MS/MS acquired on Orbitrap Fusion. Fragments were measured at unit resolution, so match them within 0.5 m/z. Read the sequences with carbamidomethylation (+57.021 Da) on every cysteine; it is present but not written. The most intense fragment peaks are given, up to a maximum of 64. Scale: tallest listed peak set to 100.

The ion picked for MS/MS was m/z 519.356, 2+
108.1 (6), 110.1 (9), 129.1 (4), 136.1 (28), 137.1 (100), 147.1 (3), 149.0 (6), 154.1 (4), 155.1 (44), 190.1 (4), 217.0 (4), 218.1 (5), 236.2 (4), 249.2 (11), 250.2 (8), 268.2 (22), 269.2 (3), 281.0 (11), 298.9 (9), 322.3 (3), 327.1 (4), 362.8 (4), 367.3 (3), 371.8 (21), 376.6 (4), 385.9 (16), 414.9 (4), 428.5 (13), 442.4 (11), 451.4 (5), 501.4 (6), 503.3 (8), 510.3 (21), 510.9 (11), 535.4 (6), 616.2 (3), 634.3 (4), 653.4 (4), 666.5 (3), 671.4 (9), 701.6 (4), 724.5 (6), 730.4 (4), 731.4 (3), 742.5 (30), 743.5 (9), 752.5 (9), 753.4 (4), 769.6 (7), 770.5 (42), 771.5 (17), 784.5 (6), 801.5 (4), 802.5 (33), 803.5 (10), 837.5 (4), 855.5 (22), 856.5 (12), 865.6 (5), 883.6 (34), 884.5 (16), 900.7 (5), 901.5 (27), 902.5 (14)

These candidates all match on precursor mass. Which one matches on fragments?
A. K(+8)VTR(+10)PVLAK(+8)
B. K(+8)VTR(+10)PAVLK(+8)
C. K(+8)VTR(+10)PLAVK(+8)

Answer: B, K(+8)VTR(+10)PAVLK(+8). Ion types: b and y; matched: 11 for A, 15 for B and 12 for C.

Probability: 99%
Fragment matches: 137.1 = y1-H2O | 155.1 = y1 | 218.1 = b2-H2O | 236.2 = b2 | 268.2 = y2 | 367.3 = y3 | 385.9 = b7(2+) | 442.4 = b8(2+) or y8-H2O(2+) | 451.4 = y8(2+) | 503.3 = b4 | 510.3 = parent-H2O(2+) | 535.4 = y5 | 653.4 = b6-H2O | 671.4 = b6 | 701.6 = y6 | 752.5 = b7-H2O | 770.5 = b7 | 771.5 = b7+i | 784.5 = y7-H2O | 802.5 = y7 | 803.5 = y7+i | 855.5 = a8 | 865.6 = b8-H2O | 883.6 = b8 | 901.5 = y8 | 902.5 = y8+i